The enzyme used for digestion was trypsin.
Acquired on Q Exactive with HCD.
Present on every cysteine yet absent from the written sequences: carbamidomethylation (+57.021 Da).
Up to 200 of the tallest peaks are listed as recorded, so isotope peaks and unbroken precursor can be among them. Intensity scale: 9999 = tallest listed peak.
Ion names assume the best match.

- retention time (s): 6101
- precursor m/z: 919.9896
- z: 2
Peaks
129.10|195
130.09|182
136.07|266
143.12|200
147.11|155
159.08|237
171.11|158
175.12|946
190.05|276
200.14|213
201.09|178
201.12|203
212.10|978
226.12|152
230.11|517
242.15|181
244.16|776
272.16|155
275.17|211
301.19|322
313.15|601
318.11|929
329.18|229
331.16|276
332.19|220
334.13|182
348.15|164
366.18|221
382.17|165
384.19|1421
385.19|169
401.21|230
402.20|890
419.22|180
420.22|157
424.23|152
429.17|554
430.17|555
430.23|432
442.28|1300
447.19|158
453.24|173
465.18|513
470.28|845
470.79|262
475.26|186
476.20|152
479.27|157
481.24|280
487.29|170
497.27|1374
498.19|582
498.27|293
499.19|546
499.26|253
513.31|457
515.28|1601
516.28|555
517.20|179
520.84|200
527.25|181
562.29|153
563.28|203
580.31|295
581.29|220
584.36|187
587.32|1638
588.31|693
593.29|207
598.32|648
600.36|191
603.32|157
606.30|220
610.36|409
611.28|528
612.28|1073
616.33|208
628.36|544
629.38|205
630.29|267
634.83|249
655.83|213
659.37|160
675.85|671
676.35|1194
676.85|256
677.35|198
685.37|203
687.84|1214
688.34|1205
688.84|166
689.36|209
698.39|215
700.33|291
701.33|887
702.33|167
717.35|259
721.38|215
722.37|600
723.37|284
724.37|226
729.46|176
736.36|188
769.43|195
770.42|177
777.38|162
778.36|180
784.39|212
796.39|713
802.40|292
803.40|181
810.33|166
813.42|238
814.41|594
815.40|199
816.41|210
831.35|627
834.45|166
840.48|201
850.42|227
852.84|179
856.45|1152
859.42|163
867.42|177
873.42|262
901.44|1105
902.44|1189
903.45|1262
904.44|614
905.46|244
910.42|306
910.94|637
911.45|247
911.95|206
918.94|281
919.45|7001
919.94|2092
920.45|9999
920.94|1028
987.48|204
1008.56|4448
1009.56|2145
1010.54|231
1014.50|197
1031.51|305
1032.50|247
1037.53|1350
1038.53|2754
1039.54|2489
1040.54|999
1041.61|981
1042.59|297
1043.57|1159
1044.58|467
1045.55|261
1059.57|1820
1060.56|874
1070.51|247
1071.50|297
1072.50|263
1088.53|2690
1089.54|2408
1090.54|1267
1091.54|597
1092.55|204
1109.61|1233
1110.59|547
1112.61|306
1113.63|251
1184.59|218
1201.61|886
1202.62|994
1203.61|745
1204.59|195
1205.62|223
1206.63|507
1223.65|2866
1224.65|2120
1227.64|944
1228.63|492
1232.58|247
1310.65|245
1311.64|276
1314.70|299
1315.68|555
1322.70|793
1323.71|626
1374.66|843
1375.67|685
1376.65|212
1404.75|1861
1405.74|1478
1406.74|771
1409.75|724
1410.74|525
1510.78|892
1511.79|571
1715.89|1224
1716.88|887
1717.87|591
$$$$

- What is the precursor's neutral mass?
  It is 1837.965 Da, since (m/z − 1.00728) × 2 gives that value.

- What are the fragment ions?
  175.12: y1
442.28: y4
513.31: y5
584.36: y6
698.39: y7
769.43: y8
840.48: y9
1008.56: y11
1109.61: y12
1223.65: y13
1322.70: y14
1409.75: y15
1510.78: y16
159.08: b2
230.11: b3
329.18: b4
430.23: b5
616.33: b7
1205.62: y13-H2O
1206.63: y13-NH3
603.32: y13-H2O 2+
212.10: b3-H2O
499.26: b6-H2O
598.32: b7-H2O
813.42: b9-H2O
301.19: a4
272.16: int(TAV)
313.15: int(NTP)
384.19: int(NTPA)
402.20: int(TSVN)
385.19: int(NTPA) 13C
1009.56: y11 13C
1224.65: y13 13C
1323.71: y14 13C
1511.79: y16 13C

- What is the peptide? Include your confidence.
  GTAVTSVNTPAAANAAPVAR [confident]

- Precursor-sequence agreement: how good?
  Theory gives m/z 919.9896; the error is then 0.0 ppm.

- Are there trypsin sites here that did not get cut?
  The peptide contains none.

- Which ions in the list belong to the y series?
  y1, y4, y5, y6, y7, y8, y9, y11, y12, y13, y14, y15 and y16.

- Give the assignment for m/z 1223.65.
  At m/z 1223.65 the ion is y13, which denotes the last 13 residues (NTPAAANAAPVAR), charge 1+.